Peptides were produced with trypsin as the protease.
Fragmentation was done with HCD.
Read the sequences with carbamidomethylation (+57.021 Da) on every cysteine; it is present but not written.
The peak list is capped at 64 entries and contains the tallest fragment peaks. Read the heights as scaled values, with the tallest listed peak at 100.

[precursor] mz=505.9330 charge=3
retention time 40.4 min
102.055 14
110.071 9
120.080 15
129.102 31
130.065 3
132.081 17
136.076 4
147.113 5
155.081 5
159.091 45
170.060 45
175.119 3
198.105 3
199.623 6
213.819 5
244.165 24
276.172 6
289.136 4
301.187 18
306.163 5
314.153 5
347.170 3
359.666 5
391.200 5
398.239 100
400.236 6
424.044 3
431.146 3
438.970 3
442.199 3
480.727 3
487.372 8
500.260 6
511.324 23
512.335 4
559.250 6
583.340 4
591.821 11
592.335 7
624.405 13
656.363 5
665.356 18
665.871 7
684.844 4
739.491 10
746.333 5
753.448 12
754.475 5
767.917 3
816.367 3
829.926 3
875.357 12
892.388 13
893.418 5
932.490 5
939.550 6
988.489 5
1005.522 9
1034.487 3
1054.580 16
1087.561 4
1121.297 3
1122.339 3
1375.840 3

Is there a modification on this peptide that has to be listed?
Yes, as follows: deamidation on N4.

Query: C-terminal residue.
The residue is lysine (K).

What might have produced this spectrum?
WFKN[+0.9840]GEEIIPGPK
ID confidence: 99%
Competing matches: none

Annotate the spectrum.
{"y1": 147.113, "y2": 244.165, "y3": 301.187, "y4": 398.239, "y4^2": 199.623, "y5": 511.324, "y6": 624.405, "y7": 753.448, "y11^2": 591.821, "y12^2": 665.356, "b7": 892.388, "y1-18": 129.102, "b7-17": 875.357, "a2": 306.163, "prec-17^3": 500.260, "internal-PG": 155.081, "internal-FK": 276.172, "internal-FKN[+0.9840]": 391.200, "Imm-E": 102.055, "Imm-F": 120.080, "Imm-W": 159.091}

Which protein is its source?
Myosin-binding protein C, slow-type (MYBPC1, Q00872), residues 374 to 386.

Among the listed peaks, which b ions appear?
b7.

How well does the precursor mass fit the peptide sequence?
Calculated m/z: 505.9329; error: +0.2 ppm.

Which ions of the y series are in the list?
y1, y2, y3, y4, y5, y6, y7, y11 and y12.